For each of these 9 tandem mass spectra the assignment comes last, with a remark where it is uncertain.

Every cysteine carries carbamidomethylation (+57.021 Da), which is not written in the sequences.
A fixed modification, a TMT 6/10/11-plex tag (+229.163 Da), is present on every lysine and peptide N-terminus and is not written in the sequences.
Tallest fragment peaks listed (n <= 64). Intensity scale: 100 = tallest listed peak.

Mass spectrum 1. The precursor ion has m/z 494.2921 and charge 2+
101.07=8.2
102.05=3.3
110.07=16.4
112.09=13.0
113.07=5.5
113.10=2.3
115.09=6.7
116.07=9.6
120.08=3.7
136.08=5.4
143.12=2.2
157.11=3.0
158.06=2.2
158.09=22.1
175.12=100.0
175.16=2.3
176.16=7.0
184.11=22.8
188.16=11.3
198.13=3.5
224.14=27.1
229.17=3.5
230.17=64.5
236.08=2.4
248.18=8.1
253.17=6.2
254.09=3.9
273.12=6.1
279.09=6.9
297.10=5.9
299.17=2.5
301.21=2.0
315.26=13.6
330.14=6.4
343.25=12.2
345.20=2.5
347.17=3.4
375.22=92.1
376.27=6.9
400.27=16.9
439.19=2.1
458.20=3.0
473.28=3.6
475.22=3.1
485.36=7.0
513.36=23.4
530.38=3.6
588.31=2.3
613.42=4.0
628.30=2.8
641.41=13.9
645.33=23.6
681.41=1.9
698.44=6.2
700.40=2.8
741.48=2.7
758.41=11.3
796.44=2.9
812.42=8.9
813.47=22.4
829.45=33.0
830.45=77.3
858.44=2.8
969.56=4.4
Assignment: IGLQGDR 90%
Calculated monoisotopic mass: 986.5712 Da
Ions assigned:
101.07 imm(Q)
112.09 imm(R-NH3)
157.11 y1-H2O+
158.09 y1-NH3+
175.12 y1+
230.17 whole tag
273.12 y2-NH3+
299.17 int. GLQ
315.26 a1+
330.14 y3-NH3+
343.25 b1+
347.17 y3+
400.27 b2+
458.20 y4-NH3+
475.22 y4+
485.36 a3+
513.36 b3+
588.31 y5+
613.42 a4+
628.30 y6-NH3+
641.41 b4+
645.33 y6+
681.41 b5-NH3+
698.44 b5+
796.44 b6-NH3+
813.47 b6+

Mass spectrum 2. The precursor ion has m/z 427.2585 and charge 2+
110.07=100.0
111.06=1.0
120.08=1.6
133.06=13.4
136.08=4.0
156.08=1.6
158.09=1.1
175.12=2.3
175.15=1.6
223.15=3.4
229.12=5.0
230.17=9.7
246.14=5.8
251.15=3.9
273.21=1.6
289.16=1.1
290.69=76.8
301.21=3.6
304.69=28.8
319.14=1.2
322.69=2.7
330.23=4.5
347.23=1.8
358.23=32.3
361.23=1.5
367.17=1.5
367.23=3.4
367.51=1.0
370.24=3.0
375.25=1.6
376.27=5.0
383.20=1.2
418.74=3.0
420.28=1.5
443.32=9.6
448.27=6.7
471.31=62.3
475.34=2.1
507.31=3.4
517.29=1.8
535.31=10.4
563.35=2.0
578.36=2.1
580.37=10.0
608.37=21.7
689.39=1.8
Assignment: none found

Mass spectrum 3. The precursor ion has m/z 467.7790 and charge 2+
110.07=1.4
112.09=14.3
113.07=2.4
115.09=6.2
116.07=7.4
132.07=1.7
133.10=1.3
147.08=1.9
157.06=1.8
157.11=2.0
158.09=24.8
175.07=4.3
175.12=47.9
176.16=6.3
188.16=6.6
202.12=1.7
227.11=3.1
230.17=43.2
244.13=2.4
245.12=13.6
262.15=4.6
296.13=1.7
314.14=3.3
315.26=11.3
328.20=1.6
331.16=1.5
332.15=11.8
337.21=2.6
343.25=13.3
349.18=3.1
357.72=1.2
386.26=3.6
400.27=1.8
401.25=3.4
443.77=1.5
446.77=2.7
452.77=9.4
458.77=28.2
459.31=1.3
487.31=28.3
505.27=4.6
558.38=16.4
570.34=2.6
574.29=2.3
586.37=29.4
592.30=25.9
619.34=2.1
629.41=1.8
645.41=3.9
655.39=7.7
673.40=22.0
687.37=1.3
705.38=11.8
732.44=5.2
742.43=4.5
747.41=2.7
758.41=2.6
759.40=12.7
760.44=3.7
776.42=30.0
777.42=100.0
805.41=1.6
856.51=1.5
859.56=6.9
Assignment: ISGVSSR 35%; else SIGVSSR 30%
These differ by one swap of neighbours.
Ions assigned (first sequence):
112.09 imm(R-NH3)
147.08 int. SS-CO
157.06 int. SS-H2O
157.11 y1-H2O+
158.09 y1-NH3+
175.07 int. SS
175.12 y1+
230.17 whole tag
244.13 int. SGV
245.12 y2-NH3+
262.15 y2+
315.26 a1+
331.16 int. SGVS
332.15 y3-NH3+
343.25 b1+
349.18 y3+
458.77 precursor-H2O++
459.31 a3+
487.31 b3+
505.27 y5+
558.38 a4+
574.29 y6-H2O+
586.37 b4+
592.30 y6+
645.41 a5+
655.39 b5-H2O+
673.40 b5+
732.44 a6+
742.43 b6-H2O+
760.44 b6+

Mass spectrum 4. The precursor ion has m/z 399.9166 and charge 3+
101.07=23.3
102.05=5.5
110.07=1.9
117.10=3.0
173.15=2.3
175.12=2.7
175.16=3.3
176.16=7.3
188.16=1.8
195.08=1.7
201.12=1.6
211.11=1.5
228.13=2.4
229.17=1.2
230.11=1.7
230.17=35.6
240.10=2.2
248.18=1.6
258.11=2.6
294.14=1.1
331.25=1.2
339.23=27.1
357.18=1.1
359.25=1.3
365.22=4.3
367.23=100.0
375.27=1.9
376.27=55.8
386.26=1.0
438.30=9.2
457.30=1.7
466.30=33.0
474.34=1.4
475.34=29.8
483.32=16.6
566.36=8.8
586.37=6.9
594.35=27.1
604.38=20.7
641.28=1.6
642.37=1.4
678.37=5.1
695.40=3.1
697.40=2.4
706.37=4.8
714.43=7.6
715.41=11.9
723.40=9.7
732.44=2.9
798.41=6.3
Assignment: HVGAEVK 35%; else HVGEAVK 20%
These differ by one swap of neighbours.
Ions assigned (first sequence):
102.05 imm(E)
110.07 imm(H)
228.13 int. VGA
230.17 whole tag
240.10 int. GAE-H2O
258.11 int. GAE
339.23 a1+
357.18 int. VGAE
359.25 y1-NH3+
367.23 b1+
376.27 y1+
438.30 a2+
466.30 b2+
475.34 y2+
566.36 a4+
586.37 y3-H2O+
594.35 b4+
604.38 y3+
695.40 a5+
714.43 y5-H2O+
715.41 y5-NH3+
723.40 b5+
732.44 y5+

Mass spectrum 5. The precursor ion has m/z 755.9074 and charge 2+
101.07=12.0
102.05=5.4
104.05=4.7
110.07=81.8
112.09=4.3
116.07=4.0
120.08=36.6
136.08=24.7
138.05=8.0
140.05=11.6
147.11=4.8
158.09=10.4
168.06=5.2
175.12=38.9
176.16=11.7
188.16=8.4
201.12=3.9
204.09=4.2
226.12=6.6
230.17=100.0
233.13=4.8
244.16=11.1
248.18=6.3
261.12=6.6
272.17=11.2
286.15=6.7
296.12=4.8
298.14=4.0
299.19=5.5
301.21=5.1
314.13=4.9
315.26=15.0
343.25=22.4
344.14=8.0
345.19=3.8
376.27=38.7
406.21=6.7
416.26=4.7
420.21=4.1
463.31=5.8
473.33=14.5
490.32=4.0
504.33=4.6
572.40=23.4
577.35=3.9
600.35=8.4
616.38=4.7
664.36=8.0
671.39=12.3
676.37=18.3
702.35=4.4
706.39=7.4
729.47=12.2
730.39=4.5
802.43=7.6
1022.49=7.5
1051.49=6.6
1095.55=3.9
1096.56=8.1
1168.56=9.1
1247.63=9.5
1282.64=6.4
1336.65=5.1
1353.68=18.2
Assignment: IFSEEPYLQR 85%
Calculated monoisotopic mass: 1509.8030 Da
Ions assigned:
101.07 imm(Q)
102.05 imm(E)
112.09 imm(R-NH3)
120.08 imm(F)
136.08 imm(Y)
158.09 y1-NH3+
175.12 y1+
230.17 whole tag
286.15 y2-NH3+
315.26 a1+
343.25 b1+
416.26 y3+
490.32 b2+
577.35 b3+
676.37 y5+
706.39 b4+
1095.55 b7+
1168.56 y9+

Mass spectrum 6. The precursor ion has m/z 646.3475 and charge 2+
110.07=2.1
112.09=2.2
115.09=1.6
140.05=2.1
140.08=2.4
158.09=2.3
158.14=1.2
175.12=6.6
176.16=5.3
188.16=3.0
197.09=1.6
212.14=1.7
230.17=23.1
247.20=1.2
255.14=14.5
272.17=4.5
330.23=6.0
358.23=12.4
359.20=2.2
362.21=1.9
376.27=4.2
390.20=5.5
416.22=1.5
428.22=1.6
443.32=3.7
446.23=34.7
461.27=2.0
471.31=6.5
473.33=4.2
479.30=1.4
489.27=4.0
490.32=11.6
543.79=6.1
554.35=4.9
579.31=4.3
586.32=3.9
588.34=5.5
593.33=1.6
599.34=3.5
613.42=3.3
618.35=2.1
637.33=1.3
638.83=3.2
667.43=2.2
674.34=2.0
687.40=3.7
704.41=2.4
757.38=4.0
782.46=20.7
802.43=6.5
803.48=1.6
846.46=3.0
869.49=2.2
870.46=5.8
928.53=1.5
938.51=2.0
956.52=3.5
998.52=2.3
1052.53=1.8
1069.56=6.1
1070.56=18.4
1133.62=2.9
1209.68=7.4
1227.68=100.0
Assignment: unidentified

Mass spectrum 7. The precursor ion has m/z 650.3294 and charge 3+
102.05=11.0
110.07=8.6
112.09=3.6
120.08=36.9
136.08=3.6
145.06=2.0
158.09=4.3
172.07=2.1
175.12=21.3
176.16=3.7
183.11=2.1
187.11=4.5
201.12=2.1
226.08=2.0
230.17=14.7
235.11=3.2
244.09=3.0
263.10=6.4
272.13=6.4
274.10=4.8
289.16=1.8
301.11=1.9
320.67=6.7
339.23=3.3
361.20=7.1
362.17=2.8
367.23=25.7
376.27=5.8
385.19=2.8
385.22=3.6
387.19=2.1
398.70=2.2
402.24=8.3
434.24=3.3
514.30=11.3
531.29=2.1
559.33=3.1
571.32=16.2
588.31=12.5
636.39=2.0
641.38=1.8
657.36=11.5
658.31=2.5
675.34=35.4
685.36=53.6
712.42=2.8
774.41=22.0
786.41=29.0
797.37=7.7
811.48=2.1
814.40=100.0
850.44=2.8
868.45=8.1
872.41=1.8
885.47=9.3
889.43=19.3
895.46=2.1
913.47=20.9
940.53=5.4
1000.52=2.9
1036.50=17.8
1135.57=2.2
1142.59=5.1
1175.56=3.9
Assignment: HFGNEVFDVSGELNR 99%
Calculated monoisotopic mass: 1947.9642 Da
Ions assigned:
102.05 imm(E)
110.07 imm(H)
112.09 imm(R-NH3)
120.08 imm(F)
145.06 int. SG
158.09 y1-NH3+
172.07 int. GN
175.12 y1+
187.11 int. VS
226.08 int. NE-H2O
230.17 whole tag
235.11 int. FD-CO
244.09 int. NE
263.10 int. FD
272.13 y2-NH3+
274.10 int. SGE
289.16 y2+
301.11 int. GNE
339.23 a1+
362.17 int. VFD
367.23 b1+
385.22 y3-NH3+
387.19 int. SGEL
398.70 b5-H2O++
402.24 y3+
514.30 b2+
531.29 y4+
571.32 b3+
588.31 y5+
657.36 a4+
658.31 y6-NH3+
675.34 y6+
685.36 b4+
774.41 y7+
786.41 a5+
797.37 b5-NH3+
814.40 b5+
872.41 y8-NH3+
885.47 a6+
889.43 y8+
895.46 b6-H2O+
913.47 b6+
1036.50 y9+
1135.57 y10+
1175.56 b8+

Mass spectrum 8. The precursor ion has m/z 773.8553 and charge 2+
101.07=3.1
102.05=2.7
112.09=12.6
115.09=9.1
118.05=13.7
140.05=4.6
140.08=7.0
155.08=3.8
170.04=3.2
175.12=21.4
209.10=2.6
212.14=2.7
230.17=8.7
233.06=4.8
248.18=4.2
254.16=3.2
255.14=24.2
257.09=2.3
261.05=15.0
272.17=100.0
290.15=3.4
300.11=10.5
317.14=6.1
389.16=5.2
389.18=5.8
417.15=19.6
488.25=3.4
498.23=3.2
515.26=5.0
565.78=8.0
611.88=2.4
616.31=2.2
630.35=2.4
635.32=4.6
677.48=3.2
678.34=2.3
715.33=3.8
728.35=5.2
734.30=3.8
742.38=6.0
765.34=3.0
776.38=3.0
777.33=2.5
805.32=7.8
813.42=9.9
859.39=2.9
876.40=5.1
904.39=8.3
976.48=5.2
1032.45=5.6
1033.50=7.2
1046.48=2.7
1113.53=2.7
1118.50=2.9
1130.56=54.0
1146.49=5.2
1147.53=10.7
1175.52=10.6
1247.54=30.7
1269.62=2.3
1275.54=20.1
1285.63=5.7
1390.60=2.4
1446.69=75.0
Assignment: no confident match

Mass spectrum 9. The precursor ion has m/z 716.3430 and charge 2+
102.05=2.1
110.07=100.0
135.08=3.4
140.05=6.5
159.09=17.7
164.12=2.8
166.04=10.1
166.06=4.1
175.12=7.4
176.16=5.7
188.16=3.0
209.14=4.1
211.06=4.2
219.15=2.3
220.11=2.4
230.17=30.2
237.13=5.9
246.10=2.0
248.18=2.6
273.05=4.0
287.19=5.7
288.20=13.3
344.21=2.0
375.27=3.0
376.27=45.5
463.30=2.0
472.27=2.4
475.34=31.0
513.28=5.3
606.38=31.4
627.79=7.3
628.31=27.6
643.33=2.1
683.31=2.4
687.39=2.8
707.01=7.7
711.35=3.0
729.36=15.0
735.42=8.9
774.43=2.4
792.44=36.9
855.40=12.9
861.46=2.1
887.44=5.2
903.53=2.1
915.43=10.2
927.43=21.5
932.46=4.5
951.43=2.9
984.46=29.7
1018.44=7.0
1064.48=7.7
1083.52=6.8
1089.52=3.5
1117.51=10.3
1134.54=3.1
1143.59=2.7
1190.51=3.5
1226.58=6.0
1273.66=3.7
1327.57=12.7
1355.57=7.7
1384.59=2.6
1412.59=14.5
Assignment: unidentified

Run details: Species of origin: Nematostella vectensis. The protease used was trypsin. For these measurements the instrument was Q Exactive.